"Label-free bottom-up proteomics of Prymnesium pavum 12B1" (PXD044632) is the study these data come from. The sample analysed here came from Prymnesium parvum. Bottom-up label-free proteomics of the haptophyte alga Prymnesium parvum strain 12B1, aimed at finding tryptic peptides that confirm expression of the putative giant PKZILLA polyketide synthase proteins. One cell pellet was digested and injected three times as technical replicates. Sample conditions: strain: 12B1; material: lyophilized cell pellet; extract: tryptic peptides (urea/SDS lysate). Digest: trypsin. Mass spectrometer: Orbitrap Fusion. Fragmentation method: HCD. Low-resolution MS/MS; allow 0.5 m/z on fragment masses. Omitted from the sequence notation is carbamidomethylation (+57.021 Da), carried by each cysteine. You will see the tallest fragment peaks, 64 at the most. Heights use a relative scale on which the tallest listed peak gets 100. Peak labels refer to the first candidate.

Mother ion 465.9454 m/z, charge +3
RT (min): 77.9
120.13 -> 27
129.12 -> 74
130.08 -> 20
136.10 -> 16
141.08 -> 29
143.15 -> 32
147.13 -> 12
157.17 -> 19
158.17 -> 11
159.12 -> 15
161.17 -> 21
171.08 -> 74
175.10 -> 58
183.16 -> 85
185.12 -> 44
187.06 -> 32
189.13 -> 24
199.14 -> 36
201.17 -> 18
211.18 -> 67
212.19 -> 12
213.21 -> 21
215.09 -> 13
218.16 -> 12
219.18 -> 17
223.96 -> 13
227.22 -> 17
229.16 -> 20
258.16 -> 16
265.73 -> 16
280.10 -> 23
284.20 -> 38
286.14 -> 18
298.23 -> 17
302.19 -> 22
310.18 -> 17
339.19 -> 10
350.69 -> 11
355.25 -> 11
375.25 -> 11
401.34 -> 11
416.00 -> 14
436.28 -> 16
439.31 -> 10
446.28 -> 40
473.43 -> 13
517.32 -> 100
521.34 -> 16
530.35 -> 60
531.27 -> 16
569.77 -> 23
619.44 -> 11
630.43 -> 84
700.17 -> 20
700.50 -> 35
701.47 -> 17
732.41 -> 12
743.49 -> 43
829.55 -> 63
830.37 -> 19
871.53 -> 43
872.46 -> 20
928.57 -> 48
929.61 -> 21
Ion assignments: b2 at 171.08, y8 at 829.55, y5 at 530.35, y1 at 175.10, y9 at 928.57, y7 at 700.50, a2 at 143.15, y11 2+ at 569.77, y9 13C at 929.61, y8 13C at 830.37, y7 13C at 701.47, y10 2+ at 521.34, y5 2+ at 265.73, y5 13C at 531.27, b3 at 258.16, y4 at 473.43, y7 2+ at 350.69, b4 at 355.25
Best candidate: LGSPLVEGLGGLKR (firm)
Calculated mass: 1394.8245 Da; Precursor mass error: -7.3 ppm; Explained intensity: 30%; Bond coverage: 9 of 13